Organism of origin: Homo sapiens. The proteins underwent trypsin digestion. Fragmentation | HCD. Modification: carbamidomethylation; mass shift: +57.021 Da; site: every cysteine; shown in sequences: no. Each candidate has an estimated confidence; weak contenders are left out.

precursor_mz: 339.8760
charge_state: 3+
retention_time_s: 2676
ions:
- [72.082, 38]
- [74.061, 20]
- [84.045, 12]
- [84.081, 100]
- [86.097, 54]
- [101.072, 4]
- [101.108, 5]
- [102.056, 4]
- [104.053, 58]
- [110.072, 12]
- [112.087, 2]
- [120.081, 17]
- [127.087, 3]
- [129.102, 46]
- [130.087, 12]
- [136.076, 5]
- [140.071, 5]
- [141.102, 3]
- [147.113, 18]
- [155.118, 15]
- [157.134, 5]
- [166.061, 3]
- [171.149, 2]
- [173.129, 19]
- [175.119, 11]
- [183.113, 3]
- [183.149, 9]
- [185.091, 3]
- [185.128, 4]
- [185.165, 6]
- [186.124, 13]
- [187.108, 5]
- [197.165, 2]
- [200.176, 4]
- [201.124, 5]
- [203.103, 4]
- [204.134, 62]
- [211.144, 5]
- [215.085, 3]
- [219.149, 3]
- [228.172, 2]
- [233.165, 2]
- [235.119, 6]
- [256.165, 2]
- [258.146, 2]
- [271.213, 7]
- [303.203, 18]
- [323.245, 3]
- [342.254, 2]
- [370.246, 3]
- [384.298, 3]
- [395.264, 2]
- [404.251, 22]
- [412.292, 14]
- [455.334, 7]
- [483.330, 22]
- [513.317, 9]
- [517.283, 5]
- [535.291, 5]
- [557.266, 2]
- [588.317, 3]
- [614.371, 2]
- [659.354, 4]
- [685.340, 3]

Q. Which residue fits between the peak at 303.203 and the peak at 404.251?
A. Between the peaks lies a gap of 101.048, matching threonine (T), for which the residue mass is 101.048.

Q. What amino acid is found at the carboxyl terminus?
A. Lysine, i.e. K.

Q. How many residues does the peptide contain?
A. The peptide is 10 residues long.

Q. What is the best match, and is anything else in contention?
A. KVIAAMTVGK
Confidence: very strong, 99%

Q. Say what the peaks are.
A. 72.082 (V immonium) | 74.061 (y1²⁺) | 84.081 (K-NH3 immonium) | 86.097 (L/I immonium) | 101.108 (a1) | 104.053 (M immonium) | 129.102 (y1-H2O) | 130.087 (y1-NH3) | 147.113 (y1) | 157.134 (internal-IA-CO) | 173.129 (internal-TV-CO) | 183.113 (internal-TV-H2O) | 185.128 (internal-IA) | 186.124 (y2-H2O) | 187.108 (y2-NH3) | 200.176 (a2) | 201.124 (internal-TV) | 204.134 (y2) | 211.144 (b2-NH3) | 228.172 (b2) | 233.165 (b5-H2O²⁺) | 256.165 (internal-IAA) | 258.146 (internal-TVG) | 303.203 (y3) | 323.245 (b3-H2O) | 384.298 (a4) | 395.264 (b4-NH3) | 404.251 (y4) | 412.292 (b4) | 455.334 (a5) | 483.330 (b5) | 517.283 (y5-H2O) | 535.291 (y5) | 588.317 (y6-H2O) | 614.371 (b6) | 659.354 (y7-H2O)

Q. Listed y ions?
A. y1, y2, y3, y4 and y5.

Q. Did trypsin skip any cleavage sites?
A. 1 found, after K1.